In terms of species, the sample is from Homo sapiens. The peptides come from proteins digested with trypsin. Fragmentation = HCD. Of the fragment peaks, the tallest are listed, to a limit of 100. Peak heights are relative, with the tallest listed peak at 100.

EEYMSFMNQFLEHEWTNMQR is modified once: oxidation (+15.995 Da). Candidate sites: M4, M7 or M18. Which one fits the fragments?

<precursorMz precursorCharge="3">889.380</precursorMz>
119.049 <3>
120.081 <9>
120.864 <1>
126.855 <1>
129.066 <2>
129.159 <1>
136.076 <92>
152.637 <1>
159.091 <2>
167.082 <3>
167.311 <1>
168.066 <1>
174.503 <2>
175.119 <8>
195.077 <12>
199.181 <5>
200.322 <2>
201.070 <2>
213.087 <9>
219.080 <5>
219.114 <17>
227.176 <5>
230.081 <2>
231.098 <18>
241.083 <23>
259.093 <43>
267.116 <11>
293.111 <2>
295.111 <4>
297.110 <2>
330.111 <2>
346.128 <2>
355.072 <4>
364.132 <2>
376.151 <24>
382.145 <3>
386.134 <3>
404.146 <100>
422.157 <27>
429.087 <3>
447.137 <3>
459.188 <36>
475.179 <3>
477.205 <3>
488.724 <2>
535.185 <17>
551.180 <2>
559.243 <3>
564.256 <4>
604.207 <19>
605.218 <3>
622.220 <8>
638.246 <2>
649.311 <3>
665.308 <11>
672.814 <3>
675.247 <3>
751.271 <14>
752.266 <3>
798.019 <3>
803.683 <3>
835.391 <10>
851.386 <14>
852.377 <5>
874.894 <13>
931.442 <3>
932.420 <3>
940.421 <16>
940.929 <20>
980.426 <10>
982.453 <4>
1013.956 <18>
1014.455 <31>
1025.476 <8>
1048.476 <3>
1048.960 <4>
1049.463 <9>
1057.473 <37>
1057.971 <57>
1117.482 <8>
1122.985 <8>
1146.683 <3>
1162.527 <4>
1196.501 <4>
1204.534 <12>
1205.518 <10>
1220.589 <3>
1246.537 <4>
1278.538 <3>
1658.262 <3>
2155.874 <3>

The signal assigned to y5 at 665.308, y6 at 851.386 and y13++ at 874.894 is compatible with M18 and not with M7. M18 accounts for y14++ at 940.421, y15++ at 1013.956 and y16++ at 1057.473, which M4 cannot do. Site: M18. Peptide: EEYMSFMNQFLEHEWTNM[Oxidation]QR.

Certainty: secure, 99%
Labelled peaks:
120.08	immonium F
136.08	immonium Y
159.09	immonium W
175.12	y1
201.07	internal MS-H2O
219.08	internal MS
231.10	a2
241.08	b2-H2O
259.09	b2
267.12	internal YM-CO
295.11	internal YM
364.13	internal YMS-H2O
382.15	internal YMS
404.15	b3-H2O
422.16	b3
535.19	b4-H2O
559.24	y8++
564.26	y4
622.22	b5-H2O
665.31	y5
851.39	y6
874.89	y13++
940.42	y14++
940.93	y14++ iso1
980.43	y7
1013.96	y15++
1014.46	y15++ iso1
1025.48	y16-CH4SO++
1048.48	y16-H2O++
1048.96	y16-NH3++
1049.46	y16-NH3++ iso1
1057.47	y16++
1057.97	y16++ iso1
1117.48	y8
1122.99	y17++
1204.53	y18++
1246.54	y9